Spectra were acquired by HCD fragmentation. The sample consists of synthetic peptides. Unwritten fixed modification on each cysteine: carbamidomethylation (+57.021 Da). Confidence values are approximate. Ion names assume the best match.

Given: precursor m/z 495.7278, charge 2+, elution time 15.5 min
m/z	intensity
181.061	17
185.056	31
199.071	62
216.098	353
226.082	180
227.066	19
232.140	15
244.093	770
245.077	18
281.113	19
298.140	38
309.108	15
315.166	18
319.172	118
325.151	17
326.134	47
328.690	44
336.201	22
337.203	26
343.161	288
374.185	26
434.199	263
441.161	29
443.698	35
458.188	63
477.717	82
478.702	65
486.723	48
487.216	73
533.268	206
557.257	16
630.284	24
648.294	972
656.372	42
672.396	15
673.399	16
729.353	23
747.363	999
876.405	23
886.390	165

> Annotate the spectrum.
| m/z | ion |
|---|---|
| 747.36 | y7 |
| 648.29 | y6 |
| 244.09 | b2 |
| 216.10 | a2 |
| 343.16 | b3 |
| 434.20 | y4 |
| 533.27 | y5 |
| 226.08 | b2-H2O |
| 319.17 | y3 |
| 487.22 | parent-NH3++ |
| 458.19 | b4 |
| 486.72 | parent-H2O++ |
| 326.13 | b3-NH3 |
| 441.16 | b4-NH3 |
| 374.19 | y7++ |
| 630.28 | y6-H2O |
| 876.41 | y8 |
| 729.35 | y7-H2O |
| 227.07 | b2-NH3 |
| 315.17 | a3 |
| 325.15 | b3-H2O |
| 557.26 | b5 |
| 232.14 | y2 |

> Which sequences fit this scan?
NEVDVDSGR
Confidence: firm, 99%

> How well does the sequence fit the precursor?
The theoretical m/z is 495.7280, which gives an error of -0.4 ppm.